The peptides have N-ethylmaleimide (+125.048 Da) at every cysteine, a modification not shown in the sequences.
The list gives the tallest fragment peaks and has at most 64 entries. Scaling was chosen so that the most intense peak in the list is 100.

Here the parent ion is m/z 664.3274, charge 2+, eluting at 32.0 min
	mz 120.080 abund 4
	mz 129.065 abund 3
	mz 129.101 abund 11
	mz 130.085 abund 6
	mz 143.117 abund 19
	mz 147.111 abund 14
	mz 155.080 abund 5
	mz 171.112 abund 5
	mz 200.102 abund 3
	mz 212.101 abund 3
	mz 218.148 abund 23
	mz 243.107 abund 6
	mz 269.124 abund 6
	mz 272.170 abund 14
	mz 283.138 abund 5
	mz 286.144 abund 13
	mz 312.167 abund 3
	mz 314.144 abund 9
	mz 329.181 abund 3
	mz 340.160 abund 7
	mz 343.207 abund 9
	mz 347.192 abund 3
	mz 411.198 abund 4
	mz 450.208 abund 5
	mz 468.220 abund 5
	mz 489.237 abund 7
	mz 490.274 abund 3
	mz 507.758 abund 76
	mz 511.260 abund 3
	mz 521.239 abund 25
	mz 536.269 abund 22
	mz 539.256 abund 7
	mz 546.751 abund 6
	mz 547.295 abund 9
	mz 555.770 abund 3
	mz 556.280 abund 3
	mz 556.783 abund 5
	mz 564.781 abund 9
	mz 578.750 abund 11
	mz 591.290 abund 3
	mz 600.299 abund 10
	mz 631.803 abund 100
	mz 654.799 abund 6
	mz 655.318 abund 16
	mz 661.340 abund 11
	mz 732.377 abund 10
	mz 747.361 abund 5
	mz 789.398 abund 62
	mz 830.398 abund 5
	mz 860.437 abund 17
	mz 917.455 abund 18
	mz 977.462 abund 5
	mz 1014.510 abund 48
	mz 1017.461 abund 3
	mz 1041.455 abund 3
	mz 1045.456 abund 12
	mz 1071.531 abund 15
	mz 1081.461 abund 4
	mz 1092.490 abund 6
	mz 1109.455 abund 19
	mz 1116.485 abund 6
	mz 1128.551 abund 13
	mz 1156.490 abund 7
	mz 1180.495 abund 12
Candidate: GAAGGPGAGANGFAPR
Probability correct: 99%
Not ruled out: none close
Mods: none
Monoisotopic mass: 1326.6429 Da
Precursor mass error: -2.0 ppm
Cleavages seen: 13 of 15
Precursor neutral mass: 1326.640 Da
Annotated peaks: 507.76 -> y11^2+; 789.40 -> y8; 1014.51 -> y11; 536.27 -> y12^2+; 917.46 -> y10; 860.44 -> y9; 655.32 -> precursor-H2O^2+; 1071.53 -> y12; 272.17 -> y2; 1128.55 -> y13; 661.34 -> y6; 732.38 -> y7; 600.30 -> y14^2+; 564.78 -> y13^2+; 547.30 -> y5; 343.21 -> y3; 314.14 -> b5; 539.26 -> b8; 269.12 -> internal GGPG; 243.11 -> internal GAN; 468.22 -> b7; 155.08 -> internal GP; 450.21 -> b7-H2O; 283.14 -> internal AGGP; 411.20 -> b6; 120.08 -> imm F; 511.26 -> a8; 212.10 -> internal GGP; 490.27 -> y4; 129.07 -> b2; 200.10 -> b3

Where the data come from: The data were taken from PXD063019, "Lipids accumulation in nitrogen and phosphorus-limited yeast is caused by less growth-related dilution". The study covers Yarrowia lipolytica and Rhodotorula toruloides. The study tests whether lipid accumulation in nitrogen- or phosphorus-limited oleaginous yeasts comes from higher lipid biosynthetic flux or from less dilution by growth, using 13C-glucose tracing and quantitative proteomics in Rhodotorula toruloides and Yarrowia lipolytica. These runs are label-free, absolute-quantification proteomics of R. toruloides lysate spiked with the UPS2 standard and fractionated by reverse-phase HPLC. The protein sample was treated with trypsin for digestion. Fragment ions were generated by HCD.